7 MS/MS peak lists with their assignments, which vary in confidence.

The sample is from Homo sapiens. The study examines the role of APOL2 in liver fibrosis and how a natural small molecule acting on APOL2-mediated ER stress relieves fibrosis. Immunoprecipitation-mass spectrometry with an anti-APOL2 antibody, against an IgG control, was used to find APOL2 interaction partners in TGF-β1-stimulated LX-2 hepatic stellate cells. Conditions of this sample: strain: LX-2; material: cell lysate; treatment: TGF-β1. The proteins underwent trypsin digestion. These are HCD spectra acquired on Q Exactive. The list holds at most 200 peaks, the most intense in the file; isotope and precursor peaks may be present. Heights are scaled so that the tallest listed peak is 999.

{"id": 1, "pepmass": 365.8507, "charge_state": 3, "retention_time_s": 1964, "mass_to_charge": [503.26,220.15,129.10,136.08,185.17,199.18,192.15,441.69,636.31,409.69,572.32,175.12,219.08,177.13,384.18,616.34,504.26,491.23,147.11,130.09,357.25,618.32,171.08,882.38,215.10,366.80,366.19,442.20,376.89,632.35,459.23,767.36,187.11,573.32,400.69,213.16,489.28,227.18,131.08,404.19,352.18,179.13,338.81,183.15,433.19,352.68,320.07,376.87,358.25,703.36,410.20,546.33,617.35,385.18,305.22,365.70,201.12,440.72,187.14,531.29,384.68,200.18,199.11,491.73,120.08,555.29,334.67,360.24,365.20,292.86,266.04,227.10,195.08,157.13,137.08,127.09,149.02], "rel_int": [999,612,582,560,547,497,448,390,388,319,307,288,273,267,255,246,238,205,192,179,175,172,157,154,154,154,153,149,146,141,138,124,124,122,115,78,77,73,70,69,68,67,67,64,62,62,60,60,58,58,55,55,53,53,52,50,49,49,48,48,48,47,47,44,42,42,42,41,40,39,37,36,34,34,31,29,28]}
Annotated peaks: 129.10 -> y1-H2O, 130.09 -> y1-NH3, 147.11 -> y1, 185.17 -> a2, 187.11 -> y2-NH3, 213.16 -> b2, 352.18 -> y6-CH4SO++, 352.68 -> y6-CH4SO++ isotope, 360.24 -> y3, 384.18 -> y6++, 384.68 -> y6++ isotope, 409.69 -> y7-CH4SO++, 410.20 -> y7-CH4SO++ isotope, 433.19 -> int(M(ox)ER), 441.69 -> y7++, 442.20 -> y7++ isotope, 459.23 -> b4, 489.28 -> y4, 491.23 -> y8++, 491.73 -> y8++ isotope, 572.32 -> y5-CH4SO, 573.32 -> y5-CH4SO isotope, 636.31 -> y5, 703.36 -> y6-CH4SO, 767.36 -> y6, 882.38 -> y7
Interpretation: LVDMM(ox)ERGK via the M+1 peak (99%)
Backbone bonds with an ion: 7 of 8; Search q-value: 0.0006

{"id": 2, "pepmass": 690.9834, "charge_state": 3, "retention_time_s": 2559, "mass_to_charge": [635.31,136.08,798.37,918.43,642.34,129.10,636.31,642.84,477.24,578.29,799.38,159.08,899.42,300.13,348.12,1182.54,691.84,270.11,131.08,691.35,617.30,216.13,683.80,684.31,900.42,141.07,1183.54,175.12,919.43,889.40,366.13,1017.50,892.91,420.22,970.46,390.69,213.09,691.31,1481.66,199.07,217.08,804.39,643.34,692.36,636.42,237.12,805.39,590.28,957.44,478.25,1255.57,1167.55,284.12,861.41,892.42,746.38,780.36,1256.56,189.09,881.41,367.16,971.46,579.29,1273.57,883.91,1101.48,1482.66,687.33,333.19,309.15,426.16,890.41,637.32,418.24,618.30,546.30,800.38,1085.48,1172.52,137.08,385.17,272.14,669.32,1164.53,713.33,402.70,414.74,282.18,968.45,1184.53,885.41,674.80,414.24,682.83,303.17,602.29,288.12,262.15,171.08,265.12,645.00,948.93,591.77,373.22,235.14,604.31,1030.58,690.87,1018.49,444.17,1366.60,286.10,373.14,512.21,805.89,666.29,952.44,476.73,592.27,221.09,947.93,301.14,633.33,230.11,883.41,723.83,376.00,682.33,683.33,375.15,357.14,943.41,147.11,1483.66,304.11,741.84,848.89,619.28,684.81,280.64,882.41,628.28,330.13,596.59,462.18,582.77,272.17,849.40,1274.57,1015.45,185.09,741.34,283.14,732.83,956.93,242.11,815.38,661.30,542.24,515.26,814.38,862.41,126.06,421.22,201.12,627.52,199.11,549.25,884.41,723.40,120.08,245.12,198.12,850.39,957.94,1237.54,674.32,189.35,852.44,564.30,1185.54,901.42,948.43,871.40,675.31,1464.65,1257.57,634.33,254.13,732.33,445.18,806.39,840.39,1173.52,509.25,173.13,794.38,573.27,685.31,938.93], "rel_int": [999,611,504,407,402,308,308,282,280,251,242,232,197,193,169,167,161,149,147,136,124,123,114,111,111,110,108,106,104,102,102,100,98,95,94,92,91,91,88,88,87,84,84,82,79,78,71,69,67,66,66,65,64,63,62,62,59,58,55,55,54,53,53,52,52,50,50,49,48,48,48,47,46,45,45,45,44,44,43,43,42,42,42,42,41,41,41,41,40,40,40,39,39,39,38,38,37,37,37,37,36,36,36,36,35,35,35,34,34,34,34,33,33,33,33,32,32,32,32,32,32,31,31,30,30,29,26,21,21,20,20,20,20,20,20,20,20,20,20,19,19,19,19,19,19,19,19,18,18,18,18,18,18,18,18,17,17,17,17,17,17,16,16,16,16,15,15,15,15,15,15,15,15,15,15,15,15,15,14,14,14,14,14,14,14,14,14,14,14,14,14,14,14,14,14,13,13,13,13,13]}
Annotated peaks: 131.08 -> a2, 136.08 -> imm. Y, 137.08 -> imm. Y isotope, 141.07 -> b2-H2O, 159.08 -> b2, 175.12 -> y1, 185.09 -> int(PD-CO), 189.09 -> int(SE-CO), 198.12 -> int(SK-H2O), 199.07 -> int(SE-H2O), 213.09 -> int(PD), 216.13 -> int(SK), 217.08 -> int(SE), 221.09 -> int(YG), 237.12 -> int(TY-CO), 245.12 -> y2-NH3, 262.15 -> y2, 265.12 -> int(TY), 270.11 -> b3-H2O, 272.14 -> int(PW(ox)-CO), 280.64 -> y6-H2O++, 284.12 -> int(PDA), 286.10 -> int(SES-H2O), 288.12 -> b3, 300.13 -> int(PW(ox)), 301.14 -> int(PW(ox)) isotope, 303.17 -> int(SSK), 304.11 -> int(SES), 309.15 -> y7-H2O++, 333.19 -> y3, 357.14 -> b4-H2O, 375.15 -> b4, 385.17 -> int(PDAT), 390.69 -> y8-H2O++, 420.22 -> y4, 421.22 -> y4 isotope, 444.17 -> b5-H2O, 445.18 -> b5-H2O isotope, 462.18 -> b5, 476.73 -> y10-H2O++, 477.24 -> y5, 478.25 -> y5 isotope, 512.21 -> int(PW(ox)PD), 515.26 -> int(SKPW(ox)), 542.24 -> b10-H2O++, 578.29 -> y6, 579.29 -> y6 isotope, 582.77 -> y12-H2O++, 590.28 -> b6, 591.77 -> y12++, 592.27 -> y12++ isotope, 617.30 -> y7-H2O, 618.30 -> y7-H2O isotope, 628.28 -> b12-H2O++, 635.31 -> y7, 636.31 -> y7 isotope, 637.32 -> y7 2nd isotope, 669.32 -> b7-H2O, 683.80 -> y13-H2O++, 684.31 -> y13-H2O++ isotope, 684.81 -> y13-H2O++ 2nd isotope, 685.31 -> y13-H2O++ 3rd isotope, 687.33 -> b7, 732.33 -> y14-H2O++, 732.83 -> y14-H2O++ isotope, 741.34 -> y14++, 741.84 -> y14++ isotope, 780.36 -> y8-H2O, 798.37 -> y8, 799.38 -> y8 isotope, 800.38 -> y8 2nd isotope, 840.39 -> y16-NH3++, 848.89 -> y16++, 849.40 -> y16++ isotope, 861.41 -> a8, 862.41 -> a8 isotope, 871.40 -> b8-H2O, 881.41 -> y9-H2O, 882.41 -> y9-H2O isotope, 883.41 -> y17-H2O++, 883.91 -> y17-H2O++ isotope, 884.41 -> y17-H2O++ 2nd isotope, 889.40 -> b8, 890.41 -> b8 isotope, 892.42 -> y17++, 892.91 -> y17++ isotope, 899.42 -> y9, 900.42 -> y9 isotope, 901.42 -> y9 2nd isotope, 947.93 -> y18-H2O++, 948.43 -> y18-H2O++ isotope, 952.44 -> y10-H2O, 956.93 -> y18++, 968.45 -> b9-H2O, 970.46 -> y10, 971.46 -> y10 isotope, 1085.48 -> y11, 1101.48 -> b10, 1164.53 -> y12-H2O, 1172.52 -> b11, 1173.52 -> b11 isotope, 1182.54 -> y12, 1183.54 -> y12 isotope, 1184.53 -> y12 2nd isotope, 1185.54 -> y12 3rd isotope, 1255.57 -> b12-H2O, 1273.57 -> b12, 1274.57 -> b12 isotope, 1366.60 -> y13-H2O, 1464.65 -> y14-NH3, 1481.66 -> y14, 1482.66 -> y14 isotope, 1483.66 -> y14 2nd isotope
Interpretation: ASESSKPW(ox)PDATYGTGSASR (75%); alternatively another sequence or form (25%)

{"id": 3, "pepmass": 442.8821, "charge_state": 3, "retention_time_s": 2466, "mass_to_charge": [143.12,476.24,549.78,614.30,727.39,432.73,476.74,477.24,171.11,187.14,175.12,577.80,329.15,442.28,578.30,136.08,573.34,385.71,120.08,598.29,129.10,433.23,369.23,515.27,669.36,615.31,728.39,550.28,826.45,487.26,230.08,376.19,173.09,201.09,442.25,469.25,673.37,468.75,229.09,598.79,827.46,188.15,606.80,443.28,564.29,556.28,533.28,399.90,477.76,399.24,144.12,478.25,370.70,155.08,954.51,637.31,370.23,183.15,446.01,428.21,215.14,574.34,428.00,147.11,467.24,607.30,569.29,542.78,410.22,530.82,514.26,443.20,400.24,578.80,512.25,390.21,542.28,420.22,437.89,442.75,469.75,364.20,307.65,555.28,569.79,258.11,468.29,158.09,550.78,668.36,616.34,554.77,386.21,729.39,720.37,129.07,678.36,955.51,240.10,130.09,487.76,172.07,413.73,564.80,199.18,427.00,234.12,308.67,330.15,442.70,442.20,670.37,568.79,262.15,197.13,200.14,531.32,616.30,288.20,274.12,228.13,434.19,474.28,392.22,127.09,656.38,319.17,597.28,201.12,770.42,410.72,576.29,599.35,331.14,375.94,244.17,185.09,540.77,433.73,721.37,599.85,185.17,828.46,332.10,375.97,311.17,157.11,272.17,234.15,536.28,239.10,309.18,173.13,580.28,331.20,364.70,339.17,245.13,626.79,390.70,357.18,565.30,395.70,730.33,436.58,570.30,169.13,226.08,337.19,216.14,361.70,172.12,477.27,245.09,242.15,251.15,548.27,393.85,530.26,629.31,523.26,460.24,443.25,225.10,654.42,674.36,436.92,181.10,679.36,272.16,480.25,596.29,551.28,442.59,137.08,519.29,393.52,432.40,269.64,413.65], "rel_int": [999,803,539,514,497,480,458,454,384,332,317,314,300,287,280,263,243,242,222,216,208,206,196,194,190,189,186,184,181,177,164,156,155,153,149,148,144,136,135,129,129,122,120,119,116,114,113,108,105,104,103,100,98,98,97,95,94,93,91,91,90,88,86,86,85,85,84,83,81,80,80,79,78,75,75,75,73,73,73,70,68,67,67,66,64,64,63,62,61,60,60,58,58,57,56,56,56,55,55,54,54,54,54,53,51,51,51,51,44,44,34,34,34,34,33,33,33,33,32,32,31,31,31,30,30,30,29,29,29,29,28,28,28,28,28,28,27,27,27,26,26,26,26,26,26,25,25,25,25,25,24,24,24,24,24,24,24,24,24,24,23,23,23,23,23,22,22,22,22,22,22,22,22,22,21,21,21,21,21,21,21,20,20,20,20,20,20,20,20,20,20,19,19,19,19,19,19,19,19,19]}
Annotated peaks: 120.08 -> imm. F, 157.11 -> y1-H2O, 158.09 -> y1-NH3, 175.12 -> y1, 229.09 -> b3, 245.13 -> y2-NH3, 262.15 -> y2, 319.17 -> y3, 376.19 -> y4, 395.70 -> y8-NH3++, 432.73 -> y9++, 433.23 -> y9++ isotope, 433.73 -> y9++ 2nd isotope, 467.24 -> y10-H2O++, 476.24 -> y10++, 476.74 -> y10++ isotope, 477.24 -> y10++ 2nd isotope, 523.26 -> y5, 540.77 -> y11-H2O++, 549.78 -> y11++, 550.28 -> y11++ isotope, 550.78 -> y11++ 2nd isotope, 551.28 -> y11++ 3rd isotope, 580.28 -> y6, 598.29 -> y12-NH3++, 598.79 -> y12-NH3++ isotope, 606.80 -> y12++, 607.30 -> y12++ isotope, 626.79 -> y13-NH3++, 637.31 -> y7, 730.33 -> b8-NH3
Interpretation: GGNFSGR(me)GGFGGSR (85%); alternatively another sequence or form (15%)
Backbone bonds with an ion: 11 of 13

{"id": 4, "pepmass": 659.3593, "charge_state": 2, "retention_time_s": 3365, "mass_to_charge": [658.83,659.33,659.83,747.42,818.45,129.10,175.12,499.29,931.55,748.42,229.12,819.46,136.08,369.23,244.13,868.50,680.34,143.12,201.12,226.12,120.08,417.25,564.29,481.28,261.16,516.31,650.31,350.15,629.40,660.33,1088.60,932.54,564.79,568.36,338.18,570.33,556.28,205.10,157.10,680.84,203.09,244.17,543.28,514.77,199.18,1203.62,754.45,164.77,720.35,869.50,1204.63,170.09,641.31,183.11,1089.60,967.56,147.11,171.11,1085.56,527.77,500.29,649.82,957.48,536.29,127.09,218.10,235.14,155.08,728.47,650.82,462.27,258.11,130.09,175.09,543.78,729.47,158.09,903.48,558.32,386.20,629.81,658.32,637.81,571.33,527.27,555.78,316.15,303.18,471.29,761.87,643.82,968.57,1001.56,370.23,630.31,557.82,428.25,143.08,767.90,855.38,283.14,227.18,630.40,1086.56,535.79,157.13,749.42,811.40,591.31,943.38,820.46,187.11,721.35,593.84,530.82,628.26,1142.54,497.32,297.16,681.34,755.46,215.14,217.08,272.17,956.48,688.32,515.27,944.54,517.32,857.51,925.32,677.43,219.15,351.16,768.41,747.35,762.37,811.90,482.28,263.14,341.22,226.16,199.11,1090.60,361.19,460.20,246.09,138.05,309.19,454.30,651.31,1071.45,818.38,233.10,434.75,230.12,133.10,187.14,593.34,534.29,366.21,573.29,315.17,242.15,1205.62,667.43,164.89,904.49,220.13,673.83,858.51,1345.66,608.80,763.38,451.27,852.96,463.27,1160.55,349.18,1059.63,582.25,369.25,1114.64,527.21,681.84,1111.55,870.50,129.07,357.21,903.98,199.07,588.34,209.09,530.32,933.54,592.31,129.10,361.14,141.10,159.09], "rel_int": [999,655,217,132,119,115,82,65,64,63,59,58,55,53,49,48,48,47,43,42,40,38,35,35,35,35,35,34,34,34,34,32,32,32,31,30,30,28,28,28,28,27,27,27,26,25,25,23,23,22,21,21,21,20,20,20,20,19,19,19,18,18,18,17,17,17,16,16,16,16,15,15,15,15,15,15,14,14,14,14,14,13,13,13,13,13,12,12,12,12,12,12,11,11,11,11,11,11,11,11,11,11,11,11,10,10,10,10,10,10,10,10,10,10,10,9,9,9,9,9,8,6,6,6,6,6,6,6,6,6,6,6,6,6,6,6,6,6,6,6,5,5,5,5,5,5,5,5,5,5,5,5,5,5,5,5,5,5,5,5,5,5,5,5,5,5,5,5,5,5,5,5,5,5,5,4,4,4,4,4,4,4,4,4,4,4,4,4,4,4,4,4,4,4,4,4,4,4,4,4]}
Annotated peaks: 120.08 -> imm. F, 158.09 -> y1-NH3, 175.09 -> a2, 175.12 -> y1, 203.09 -> b2, 272.17 -> y2, 350.15 -> b3, 351.16 -> b3 isotope, 369.23 -> y3, 370.23 -> y3 isotope, 434.75 -> y8++, 497.32 -> y4, 557.82 -> y10++, 558.32 -> y10++ isotope, 568.36 -> y5, 593.34 -> y11++, 593.84 -> y11++ isotope, 667.43 -> y6, 754.45 -> y7, 755.46 -> y7 isotope, 868.50 -> y8, 869.50 -> y8 isotope, 870.50 -> y8 2nd isotope, 967.56 -> y9, 968.57 -> y9 isotope, 1114.64 -> y10
Interpretation: MAFVNSVAKPPR via the M+1 peak (90%)
Backbone bonds with an ion: 11 of 11; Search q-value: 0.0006; Protein's organism: Homo sapiens
Looks chimeric with: IDSGSEVIVGVNK/2 at m/z 658.86, with 147.11 -> y1, 229.12 -> b2, 261.16 -> y2, 316.15 -> b3, 417.25 -> y4, 460.20 -> b5, 516.31 -> y5, 629.40 -> y6, 728.47 -> y7, 857.51 -> y8, 944.54 -> y9, 1001.56 -> y10, 1088.60 -> y11, 1203.62 -> y12

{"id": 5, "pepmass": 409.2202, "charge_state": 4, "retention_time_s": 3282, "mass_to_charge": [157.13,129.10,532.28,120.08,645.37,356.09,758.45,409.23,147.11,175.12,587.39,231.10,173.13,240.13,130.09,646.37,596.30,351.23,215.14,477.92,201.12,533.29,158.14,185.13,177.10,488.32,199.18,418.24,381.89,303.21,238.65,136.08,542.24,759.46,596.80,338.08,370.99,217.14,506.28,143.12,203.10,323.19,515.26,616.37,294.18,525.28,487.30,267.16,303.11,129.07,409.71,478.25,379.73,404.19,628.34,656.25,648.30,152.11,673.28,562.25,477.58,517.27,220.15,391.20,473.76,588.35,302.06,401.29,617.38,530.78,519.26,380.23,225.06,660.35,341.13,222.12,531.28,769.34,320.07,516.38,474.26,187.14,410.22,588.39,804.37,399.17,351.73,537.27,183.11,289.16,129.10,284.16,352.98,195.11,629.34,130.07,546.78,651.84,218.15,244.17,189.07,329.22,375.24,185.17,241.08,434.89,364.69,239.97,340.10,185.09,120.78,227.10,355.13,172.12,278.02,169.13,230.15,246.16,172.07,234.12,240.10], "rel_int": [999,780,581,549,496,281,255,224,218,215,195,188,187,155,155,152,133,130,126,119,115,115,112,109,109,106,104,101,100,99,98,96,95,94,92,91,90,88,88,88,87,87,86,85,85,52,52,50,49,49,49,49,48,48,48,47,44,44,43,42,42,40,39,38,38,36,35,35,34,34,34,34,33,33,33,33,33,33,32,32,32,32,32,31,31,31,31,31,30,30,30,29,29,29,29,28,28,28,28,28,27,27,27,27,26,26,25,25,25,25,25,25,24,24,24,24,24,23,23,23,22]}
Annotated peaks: 129.10 -> y1-H2O, 130.09 -> y1-NH3, 147.11 -> y1, 152.11 -> y2++, 157.13 -> a2, 158.14 -> a2 isotope, 185.13 -> b2, 303.11 -> int(MNG), 303.21 -> y2, 323.19 -> y5++, 379.73 -> y6++, 380.23 -> y6++ isotope, 418.24 -> y3, 473.76 -> y8++, 474.26 -> y8++ isotope, 515.26 -> y4-NH3, 530.78 -> y9++, 531.28 -> y9++ isotope, 532.28 -> y4, 533.29 -> y4 isotope, 596.30 -> y10++, 596.80 -> y10++ isotope, 628.34 -> y5-NH3, 629.34 -> y5-NH3 isotope, 645.37 -> y5, 646.37 -> y5 isotope, 651.84 -> y11-NH3++, 660.35 -> y11++, 758.45 -> y6, 759.46 -> y6 isotope
Interpretation: AIEKMNGMLLNDRK via the M+1 peak (99%)
Backbone bonds with an ion: 11 of 13; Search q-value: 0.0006

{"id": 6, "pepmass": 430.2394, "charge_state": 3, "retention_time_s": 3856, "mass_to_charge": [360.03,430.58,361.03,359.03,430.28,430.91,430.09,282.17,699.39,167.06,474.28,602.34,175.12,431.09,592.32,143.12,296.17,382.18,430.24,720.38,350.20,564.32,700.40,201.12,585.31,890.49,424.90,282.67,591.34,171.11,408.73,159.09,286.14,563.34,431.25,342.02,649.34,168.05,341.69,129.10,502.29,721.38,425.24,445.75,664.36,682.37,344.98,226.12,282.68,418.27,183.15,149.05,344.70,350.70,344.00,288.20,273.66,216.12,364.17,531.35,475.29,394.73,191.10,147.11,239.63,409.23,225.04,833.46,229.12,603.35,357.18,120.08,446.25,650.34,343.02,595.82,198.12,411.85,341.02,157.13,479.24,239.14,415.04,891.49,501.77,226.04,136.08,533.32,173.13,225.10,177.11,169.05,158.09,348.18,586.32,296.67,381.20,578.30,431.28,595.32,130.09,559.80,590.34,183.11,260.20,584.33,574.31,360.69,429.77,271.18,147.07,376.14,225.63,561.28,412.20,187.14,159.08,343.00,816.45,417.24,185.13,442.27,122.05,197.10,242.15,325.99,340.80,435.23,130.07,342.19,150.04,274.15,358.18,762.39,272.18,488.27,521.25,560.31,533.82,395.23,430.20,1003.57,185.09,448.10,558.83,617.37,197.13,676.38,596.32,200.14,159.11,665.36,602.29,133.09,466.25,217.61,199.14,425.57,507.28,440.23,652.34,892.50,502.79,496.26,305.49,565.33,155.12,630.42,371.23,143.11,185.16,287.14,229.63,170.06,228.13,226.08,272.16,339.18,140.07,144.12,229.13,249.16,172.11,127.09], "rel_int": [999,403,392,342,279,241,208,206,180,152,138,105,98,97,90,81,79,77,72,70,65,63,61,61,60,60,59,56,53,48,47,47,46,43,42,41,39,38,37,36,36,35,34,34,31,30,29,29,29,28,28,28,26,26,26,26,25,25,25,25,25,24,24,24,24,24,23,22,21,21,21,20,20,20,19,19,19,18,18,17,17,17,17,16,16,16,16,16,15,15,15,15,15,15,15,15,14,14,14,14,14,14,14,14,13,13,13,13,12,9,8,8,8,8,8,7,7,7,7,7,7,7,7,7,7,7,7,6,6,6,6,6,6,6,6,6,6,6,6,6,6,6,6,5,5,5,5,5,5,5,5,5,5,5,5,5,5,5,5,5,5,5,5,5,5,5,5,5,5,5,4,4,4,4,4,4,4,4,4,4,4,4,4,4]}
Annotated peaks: 129.10 -> y1-H2O, 130.09 -> y1-NH3, 143.12 -> a2, 144.12 -> a2 isotope, 147.11 -> y1, 159.09 -> imm. W, 171.11 -> b2, 172.11 -> y3-NH3++, 286.14 -> b3, 287.14 -> b3 isotope, 360.69 -> y6++, 417.24 -> y7++, 445.75 -> y8++, 446.25 -> y8++ isotope, 502.29 -> y9++, 502.79 -> y9++ isotope, 559.80 -> y10++, 560.31 -> y10++ isotope, 561.28 -> y4-NH3, 578.30 -> y4, 595.32 -> y11++, 595.82 -> y11++ isotope, 596.32 -> y11++ 2nd isotope, 649.34 -> y5, 650.34 -> y5 isotope, 720.38 -> y6, 721.38 -> y6 isotope, 833.46 -> y7, 890.49 -> y8, 891.49 -> y8 isotope, 892.50 -> y8 2nd isotope, 1003.57 -> y9
Interpretation: VADIGLAAW(diox)GRK (40%); alternatively another sequence or form (60%)

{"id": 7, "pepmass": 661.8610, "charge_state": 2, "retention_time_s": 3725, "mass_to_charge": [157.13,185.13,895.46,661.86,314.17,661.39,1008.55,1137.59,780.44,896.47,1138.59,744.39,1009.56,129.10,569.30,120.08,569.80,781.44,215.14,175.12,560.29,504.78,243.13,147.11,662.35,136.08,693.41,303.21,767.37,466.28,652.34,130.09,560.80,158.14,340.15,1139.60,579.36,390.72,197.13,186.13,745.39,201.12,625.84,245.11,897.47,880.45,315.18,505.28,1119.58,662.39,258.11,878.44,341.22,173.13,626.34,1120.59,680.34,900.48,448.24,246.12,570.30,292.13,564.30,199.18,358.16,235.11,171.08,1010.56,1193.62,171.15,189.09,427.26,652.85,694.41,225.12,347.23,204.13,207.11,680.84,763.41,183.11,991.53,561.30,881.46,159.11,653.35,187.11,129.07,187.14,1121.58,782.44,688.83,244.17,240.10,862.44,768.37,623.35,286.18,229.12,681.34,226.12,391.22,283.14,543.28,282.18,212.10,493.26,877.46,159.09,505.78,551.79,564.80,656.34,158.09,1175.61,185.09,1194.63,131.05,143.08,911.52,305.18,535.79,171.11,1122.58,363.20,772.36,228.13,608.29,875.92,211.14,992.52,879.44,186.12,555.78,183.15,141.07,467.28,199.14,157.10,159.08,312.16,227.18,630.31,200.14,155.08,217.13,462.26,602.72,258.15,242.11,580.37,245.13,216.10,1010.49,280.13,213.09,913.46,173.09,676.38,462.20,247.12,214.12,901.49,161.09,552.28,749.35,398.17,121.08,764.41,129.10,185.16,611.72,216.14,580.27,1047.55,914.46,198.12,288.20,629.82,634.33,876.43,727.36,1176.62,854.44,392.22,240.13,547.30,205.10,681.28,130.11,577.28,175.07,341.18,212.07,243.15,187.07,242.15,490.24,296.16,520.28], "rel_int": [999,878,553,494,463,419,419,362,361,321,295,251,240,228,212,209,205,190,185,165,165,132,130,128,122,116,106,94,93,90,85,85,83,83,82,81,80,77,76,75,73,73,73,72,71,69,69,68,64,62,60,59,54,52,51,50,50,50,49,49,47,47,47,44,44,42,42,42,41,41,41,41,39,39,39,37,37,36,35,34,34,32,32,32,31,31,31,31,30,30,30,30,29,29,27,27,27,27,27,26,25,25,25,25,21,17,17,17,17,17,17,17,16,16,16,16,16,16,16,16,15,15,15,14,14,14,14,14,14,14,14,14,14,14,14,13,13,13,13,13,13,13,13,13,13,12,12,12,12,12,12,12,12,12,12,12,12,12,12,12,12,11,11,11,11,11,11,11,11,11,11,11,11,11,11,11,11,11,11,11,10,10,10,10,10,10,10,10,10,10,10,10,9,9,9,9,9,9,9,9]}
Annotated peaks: 129.10 -> y1-H2O, 130.09 -> y1-NH3, 130.11 -> y1-H2O isotope, 136.08 -> imm. Y, 147.11 -> y1, 157.13 -> a2, 158.14 -> a2 isotope, 185.13 -> b2, 186.13 -> b2 isotope, 199.18 -> int(LL-CO), 201.12 -> int(ID-CO), 215.14 -> int(EI-CO), 216.14 -> int(EI-CO) isotope, 225.12 -> int(EI-H2O), 227.18 -> int(LL), 229.12 -> int(ID), 243.13 -> int(EI), 286.18 -> a3, 296.16 -> b3-H2O, 314.17 -> b3, 315.18 -> b3 isotope, 340.15 -> int(EID-H2O), 358.16 -> int(EID), 390.72 -> y6++, 391.22 -> y6++ isotope, 427.26 -> b4, 448.24 -> y7++, 504.78 -> y8++, 505.28 -> y8++ isotope, 505.78 -> y8++ 2nd isotope, 560.29 -> y9-H2O++, 560.80 -> y9-H2O++ isotope, 561.30 -> y9-H2O++ 2nd isotope, 569.30 -> y9++, 569.80 -> y9++ isotope, 570.30 -> y9++ 2nd isotope, 763.41 -> y6-NH3, 764.41 -> y6-NH3 isotope, 780.44 -> y6, 781.44 -> y6 isotope, 782.44 -> y6 2nd isotope, 877.46 -> y7-H2O, 878.44 -> y7-NH3, 879.44 -> y7-NH3 isotope, 895.46 -> y7, 896.47 -> y7 isotope, 897.47 -> y7 2nd isotope, 991.53 -> y8-NH3, 1008.55 -> y8, 1009.56 -> y8 isotope, 1010.56 -> y8 2nd isotope, 1119.58 -> y9-H2O, 1120.59 -> y9-H2O isotope, 1137.59 -> y9, 1138.59 -> y9 isotope, 1139.60 -> y9 2nd isotope, 1175.61 -> b10, 1176.62 -> b10 isotope
Interpretation: LAEIDM(ox)PYLLK via the M+1 peak (95%)
Backbone bonds with an ion: 5 of 10; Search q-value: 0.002; Protein's organism: Homo sapiens